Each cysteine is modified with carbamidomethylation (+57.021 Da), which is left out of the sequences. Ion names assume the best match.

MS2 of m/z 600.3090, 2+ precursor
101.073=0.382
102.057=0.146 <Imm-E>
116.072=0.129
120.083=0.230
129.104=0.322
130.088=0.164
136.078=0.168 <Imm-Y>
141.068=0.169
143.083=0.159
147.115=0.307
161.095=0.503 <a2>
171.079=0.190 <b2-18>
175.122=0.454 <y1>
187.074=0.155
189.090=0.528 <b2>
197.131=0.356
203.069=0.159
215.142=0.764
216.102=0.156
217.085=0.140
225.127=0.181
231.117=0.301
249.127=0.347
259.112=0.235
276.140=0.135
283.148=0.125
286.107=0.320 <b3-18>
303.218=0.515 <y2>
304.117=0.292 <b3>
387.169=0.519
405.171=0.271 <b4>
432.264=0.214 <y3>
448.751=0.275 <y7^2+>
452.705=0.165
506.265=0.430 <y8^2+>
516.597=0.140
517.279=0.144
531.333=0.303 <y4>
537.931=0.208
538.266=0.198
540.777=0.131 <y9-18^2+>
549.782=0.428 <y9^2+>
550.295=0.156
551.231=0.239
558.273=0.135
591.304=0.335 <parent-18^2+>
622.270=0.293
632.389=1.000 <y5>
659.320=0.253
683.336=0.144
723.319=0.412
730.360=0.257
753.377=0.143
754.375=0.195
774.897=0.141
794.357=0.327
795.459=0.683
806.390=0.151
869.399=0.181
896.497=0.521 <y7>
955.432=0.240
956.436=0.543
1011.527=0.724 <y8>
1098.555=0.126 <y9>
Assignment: TSDTYTVEKR - 99%
Modifications: none | Elemental formula: C50H82N14O20 | Theoretical neutral mass: 1198.5830 Da | Precursor error: +17.0 ppm | Cleavages seen: 9 of 9 | Residues whose order the peaks leave open: none

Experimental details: Sample details: material: bacterial cells; medium: meat simulation medium; time: exponential growth phase. Protein digestion was performed with trypsin. Instrument: Q Exactive HF-X; fragmentation: HCD.